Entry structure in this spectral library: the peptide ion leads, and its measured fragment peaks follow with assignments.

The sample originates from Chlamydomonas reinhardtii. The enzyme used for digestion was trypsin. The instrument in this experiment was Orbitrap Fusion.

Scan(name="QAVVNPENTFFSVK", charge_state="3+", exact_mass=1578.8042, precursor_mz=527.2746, mzs=np.array([109.06,113.06,115.08,120.08,121.10,123.04,123.08,129.10,130.09,131.07,137.10,139.07,141.09,147.11,153.09,155.08,169.09,181.08,185.16,199.11,200.10,214.12,227.10,239.09,246.18,267.12,281.16,299.17,333.21,390.21,413.21,480.28,494.27,495.26,505.23,512.28,620.26,627.35,728.40,825.41,842.44]), intensities=np.array([224,262,229,829,141,162,786,192,217,131,137,138,133,546,147,144,401,147,228,275,162,200,485,156,143,150,294,485,526,175,202,560,507,190,150,1000,189,522,241,206,981]), label=["","","","imm. F","","","","y1-18","y1-17","","","","","y1","","","","","","internal PE-28","b2","internal VN","internal PE","","y2","","b3-18","b3","y3","","y7-17(2+)","y4","b5-18","b5-17","","b5","","y5","y6","y7-17","y7"])
Assignment confidence: 99%